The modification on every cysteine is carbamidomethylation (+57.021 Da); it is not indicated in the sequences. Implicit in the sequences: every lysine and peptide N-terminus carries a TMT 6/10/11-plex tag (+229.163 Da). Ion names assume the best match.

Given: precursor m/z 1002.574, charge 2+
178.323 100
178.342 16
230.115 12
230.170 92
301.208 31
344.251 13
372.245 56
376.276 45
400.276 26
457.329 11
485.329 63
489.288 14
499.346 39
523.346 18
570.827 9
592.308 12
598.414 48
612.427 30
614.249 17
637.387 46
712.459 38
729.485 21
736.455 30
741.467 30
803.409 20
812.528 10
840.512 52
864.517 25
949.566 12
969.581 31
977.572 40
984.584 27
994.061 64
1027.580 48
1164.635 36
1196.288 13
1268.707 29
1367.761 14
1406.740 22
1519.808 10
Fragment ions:
y1: 376.28
y2: 523.35
y3: 637.39
y4: 736.46
y5: 864.52
y6: 1027.58
y7: 1164.64
y9: 1406.74
y10: 1519.81
b1: 301.21
b2: 372.25
b3: 485.33
b4: 598.41
b5: 712.46
b6: 840.51
b7: 977.57
b7++: 489.29
b8++: 570.83
b9: 1268.71
b10: 1367.76
a2: 344.25
a3: 457.33
precursor-NH3++: 994.06
tag ion: 230.17
Candidate: AALLNQHYQVNFK (prob. 99%)
Monoisotopic mass: 2003.1358 Da | Matched intensity: 67% | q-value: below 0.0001 | Order taken from the database: none

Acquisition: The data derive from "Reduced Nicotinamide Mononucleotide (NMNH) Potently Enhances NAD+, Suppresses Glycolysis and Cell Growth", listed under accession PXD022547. Organism of origin: Homo sapiens. The enzyme used for digestion was trypsin. Instrument = Orbitrap Fusion Lumos; fragmentation = HCD.